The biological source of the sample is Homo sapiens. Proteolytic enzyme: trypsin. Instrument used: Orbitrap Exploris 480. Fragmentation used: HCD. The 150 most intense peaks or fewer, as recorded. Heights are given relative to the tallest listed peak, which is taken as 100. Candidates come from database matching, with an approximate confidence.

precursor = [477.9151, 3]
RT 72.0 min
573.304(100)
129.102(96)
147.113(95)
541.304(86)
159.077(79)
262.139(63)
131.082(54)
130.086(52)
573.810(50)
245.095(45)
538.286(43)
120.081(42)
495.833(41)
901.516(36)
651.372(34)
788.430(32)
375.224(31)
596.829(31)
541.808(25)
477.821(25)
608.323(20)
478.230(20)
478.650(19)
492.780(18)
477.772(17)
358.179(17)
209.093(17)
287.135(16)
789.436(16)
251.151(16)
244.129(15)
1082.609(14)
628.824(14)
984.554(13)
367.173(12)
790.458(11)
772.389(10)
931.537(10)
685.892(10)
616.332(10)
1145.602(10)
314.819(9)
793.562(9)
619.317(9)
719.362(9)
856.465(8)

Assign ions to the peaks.
129.102 y1-H2O+
130.086 y1-NH3+
131.082 a2+
147.113 y1+
159.077 b2+
244.129 y2-H2O+
245.095 PM[Oxidation] internal
251.151 IH internal
262.139 y2+
287.135 b3+
358.179 PM[Oxidation]I internal
375.224 y3+
538.286 y4+
541.304 y9-CH4SO++
541.808 y9-CH4SO++ isotope
573.304 y9++
573.810 y9++ isotope
608.323 PM[Oxidation]IHI internal
628.824 y10-NH3++
651.372 y5+
788.430 y6+
789.436 y6+ isotope
901.516 y7+
984.554 y8-CH4SO+
1145.602 y9+

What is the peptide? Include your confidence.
{"TGQPM[Oxidation]IHIYLDK": "99%"}

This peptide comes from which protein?
RNA-binding protein EWS (EWSR1, Q01844), residues 393 to 404.